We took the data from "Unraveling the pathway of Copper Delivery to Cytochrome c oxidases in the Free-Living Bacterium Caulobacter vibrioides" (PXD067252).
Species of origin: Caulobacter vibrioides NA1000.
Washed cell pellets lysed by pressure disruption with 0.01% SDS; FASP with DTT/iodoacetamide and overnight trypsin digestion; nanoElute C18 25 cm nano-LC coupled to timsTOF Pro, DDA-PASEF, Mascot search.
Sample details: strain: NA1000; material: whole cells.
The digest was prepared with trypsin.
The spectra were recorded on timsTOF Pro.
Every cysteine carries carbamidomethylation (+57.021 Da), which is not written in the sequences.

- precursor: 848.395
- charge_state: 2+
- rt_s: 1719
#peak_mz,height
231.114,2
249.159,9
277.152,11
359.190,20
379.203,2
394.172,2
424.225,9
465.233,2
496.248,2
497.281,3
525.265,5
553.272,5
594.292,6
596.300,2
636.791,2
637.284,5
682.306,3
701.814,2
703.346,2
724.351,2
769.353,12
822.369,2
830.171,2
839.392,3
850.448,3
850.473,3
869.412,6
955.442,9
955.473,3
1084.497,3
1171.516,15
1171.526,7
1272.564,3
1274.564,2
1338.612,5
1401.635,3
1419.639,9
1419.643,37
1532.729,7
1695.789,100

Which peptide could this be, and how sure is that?
YIFTSESVSEGHPDK
Estimated confidence: high

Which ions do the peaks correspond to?
| m/z | ion |
|---|---|
| 1695.789 | prec |
| 359.190 | y3 |
| 769.353 | y7 |
| 277.152 | b2 |
| 249.159 | a2 |
| 1419.639 | y13 |
| 424.225 | b3 |
| 955.442 | y9 |
| 1171.526 | y11 |
| 1532.729 | y14 |
| 594.292 | b5-H2O |
| 525.265 | b4 |
| 553.272 | y5 |
| 839.392 | prec-H2O^2 |
| 682.306 | y6 |
| 1084.497 | y10 |
| 1401.635 | y13-H2O |
| 1272.564 | y12 |
| 496.248 | y4 |
| 636.791 | y12^2 |
| 701.814 | y13-NH3^2 |

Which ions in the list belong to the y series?
y3, y4, y5, y6, y7, y9, y10, y11, y12, y13 and y14.

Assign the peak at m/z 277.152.
Assignment for m/z 277.152: b2, i.e. the first 2 residues (YI), charge 1+.